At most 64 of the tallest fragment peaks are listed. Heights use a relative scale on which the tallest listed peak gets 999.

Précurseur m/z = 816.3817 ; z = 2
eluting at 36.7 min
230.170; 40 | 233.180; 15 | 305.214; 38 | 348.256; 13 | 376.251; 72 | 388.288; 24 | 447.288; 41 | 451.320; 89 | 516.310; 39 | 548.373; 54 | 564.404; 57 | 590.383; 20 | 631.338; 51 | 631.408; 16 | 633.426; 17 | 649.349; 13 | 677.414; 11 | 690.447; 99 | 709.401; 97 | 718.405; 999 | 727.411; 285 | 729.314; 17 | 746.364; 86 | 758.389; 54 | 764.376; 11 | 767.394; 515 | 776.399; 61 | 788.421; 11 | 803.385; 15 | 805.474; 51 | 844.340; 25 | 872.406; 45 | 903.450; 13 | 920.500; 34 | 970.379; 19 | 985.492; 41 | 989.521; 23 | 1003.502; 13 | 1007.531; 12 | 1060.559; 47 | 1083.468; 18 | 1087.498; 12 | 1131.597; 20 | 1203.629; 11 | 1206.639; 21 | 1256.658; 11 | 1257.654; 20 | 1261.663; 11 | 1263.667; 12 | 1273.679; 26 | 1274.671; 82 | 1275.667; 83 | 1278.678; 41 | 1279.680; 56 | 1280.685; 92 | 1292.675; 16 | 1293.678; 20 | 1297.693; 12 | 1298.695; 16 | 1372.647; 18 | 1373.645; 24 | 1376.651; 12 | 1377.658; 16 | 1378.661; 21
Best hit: [TMTpro]-AAS[Phospho]DDGS[Phospho]LK[TMTpro] (0.99)
Monoisotopic mass: 1630.7502 Da
Precursor error: -0.8 ppm
Bond coverage: 6 of 8
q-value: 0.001
Identified fragments: 451.320 (y1+) | 564.404 (y2+) | 788.421 (y4+) | 903.450 (y5+) | 376.251 (b1+) | 447.288 (b2+) | 729.314 (b4+) | 844.340 (b5+) | 633.426 (y3-H3PO4+) | 690.447 (y4-H3PO4+) | 805.474 (y5-H3PO4+) | 920.500 (y6-H3PO4+) | 1087.498 (y7-H3PO4+) | 516.310 (b3-H3PO4+) | 631.338 (b4-H3PO4+) | 746.364 (b5-H3PO4+) | 803.385 (b6-H3PO4+) | 970.379 (b7-H3PO4+) | 1083.468 (b8-H3PO4+) | 348.256 (a1+) | 767.394 (precursor-H3PO4++) | 305.214 (whole tag)

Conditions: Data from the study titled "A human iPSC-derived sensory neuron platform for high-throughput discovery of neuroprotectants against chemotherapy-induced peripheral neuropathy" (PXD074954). This one is from Homo sapiens. Conditions of this sample: run type: fraction series; extract: Fe-NTA phosphopeptide enrichment; fraction: 20. The sample was digested using trypsin. Acquired on Orbitrap Ascend with HCD.